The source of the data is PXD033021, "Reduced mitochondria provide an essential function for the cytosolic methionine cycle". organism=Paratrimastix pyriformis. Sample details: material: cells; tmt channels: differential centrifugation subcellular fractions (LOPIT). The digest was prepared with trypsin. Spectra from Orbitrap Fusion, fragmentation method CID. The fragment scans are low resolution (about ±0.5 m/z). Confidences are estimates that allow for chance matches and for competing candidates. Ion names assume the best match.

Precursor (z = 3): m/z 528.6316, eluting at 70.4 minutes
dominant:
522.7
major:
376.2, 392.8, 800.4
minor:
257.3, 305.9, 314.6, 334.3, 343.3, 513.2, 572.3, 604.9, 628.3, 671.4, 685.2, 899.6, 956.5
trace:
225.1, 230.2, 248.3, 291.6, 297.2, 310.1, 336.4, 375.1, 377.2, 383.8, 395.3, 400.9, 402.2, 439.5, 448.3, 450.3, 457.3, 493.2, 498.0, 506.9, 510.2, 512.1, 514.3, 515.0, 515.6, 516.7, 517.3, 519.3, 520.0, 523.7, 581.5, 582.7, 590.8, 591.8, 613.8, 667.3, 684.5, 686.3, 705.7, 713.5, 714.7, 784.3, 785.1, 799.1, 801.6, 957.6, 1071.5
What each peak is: 376.2 y1 +K(tmt) | 513.2 y2 +H | 257.3 y2 2+ | 628.3 y3 +N(deam) | 314.6 y3 2+ | 685.2 y4 +G | 343.3 y4 2+ | 392.8 y5 2+ +V | 457.3 y6 2+ +E | 506.9 y7 2+ +V | 591.8 y9 2+ +LG | 402.2 b2 +(tmt)-GD | 572.3 b4 +LG | 671.4 b5 +V | 800.4 b6 +E | 899.6 b7 +V | 450.3 b7 2+ | 956.5 b8 +G | 1071.5 b9 +N(deam) | 604.9 b10 2+ +H | 667.3 y4-H2O | 522.7 precursor-H2O 3+ | 377.2 y1 isotope | 514.3 y2 isotope | 686.3 y4 isotope | 957.6 b8 isotope
Peptide: (tmt)-GDLGVEVGN(deam)HK(tmt)
Posterior probability: 99%
Elemental formula: C63[13C]8H116N16[15N]2O22 | Theoretical neutral mass: 1582.8721 Da | Precursor mass error: +0.6 ppm | Bond coverage: 8 of 10 | Neutral mass: 1582.873 Da